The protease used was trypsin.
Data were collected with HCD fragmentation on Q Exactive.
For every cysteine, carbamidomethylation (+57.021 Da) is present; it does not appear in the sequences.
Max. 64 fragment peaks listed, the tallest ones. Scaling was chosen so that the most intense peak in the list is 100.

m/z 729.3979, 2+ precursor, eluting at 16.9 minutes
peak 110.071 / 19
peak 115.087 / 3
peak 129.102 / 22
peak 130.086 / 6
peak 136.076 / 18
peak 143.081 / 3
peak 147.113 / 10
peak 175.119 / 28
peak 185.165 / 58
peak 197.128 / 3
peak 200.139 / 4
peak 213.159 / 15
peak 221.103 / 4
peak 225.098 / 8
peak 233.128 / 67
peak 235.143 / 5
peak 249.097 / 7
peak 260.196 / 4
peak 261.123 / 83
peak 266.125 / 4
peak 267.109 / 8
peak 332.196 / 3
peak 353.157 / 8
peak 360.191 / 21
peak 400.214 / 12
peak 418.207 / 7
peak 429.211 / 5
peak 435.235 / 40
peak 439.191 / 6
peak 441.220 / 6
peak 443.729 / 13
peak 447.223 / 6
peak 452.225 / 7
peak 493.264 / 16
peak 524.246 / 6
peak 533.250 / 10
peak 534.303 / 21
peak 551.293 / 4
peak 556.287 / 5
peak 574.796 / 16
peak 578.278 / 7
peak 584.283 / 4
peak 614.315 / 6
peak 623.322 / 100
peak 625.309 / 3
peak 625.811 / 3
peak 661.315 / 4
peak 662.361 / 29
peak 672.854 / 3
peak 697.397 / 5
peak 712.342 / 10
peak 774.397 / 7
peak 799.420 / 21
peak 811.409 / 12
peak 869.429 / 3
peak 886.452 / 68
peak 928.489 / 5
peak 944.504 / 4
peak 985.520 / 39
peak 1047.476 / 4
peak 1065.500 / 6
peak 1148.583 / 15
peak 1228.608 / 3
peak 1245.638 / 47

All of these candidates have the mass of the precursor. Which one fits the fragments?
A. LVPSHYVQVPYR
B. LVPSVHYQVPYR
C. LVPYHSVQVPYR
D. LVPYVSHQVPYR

Candidate D: LVPYVSHQVPYR. The b and y ions that match come to 10 for A, 10 for B, 12 for C and 16 for D.

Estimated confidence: high, 99%
Fragment matches:
110.071,imm H
136.076,imm Y
175.119,y1
185.165,a2
197.128,int VP
213.159,b2
225.098,int SH
233.128,int PY-CO
261.123,int PY
266.125,int HQ
353.157,int SHQ
360.191,int VPY
400.214,y6^2
418.207,y3-NH3
435.235,y3
443.729,y7^2
447.223,int PYVS
452.225,int VSHQ
493.264,y8^2
534.303,y4
574.796,y9^2
584.283,int PYVSH
614.315,y10-H2O^2
623.322,y10^2
662.361,y5
672.854,y11^2
712.342,int PYVSHQ
799.420,y6
869.429,y7-NH3
886.452,y7
985.520,y8
1148.583,y9
1228.608,y10-NH3
1245.638,y10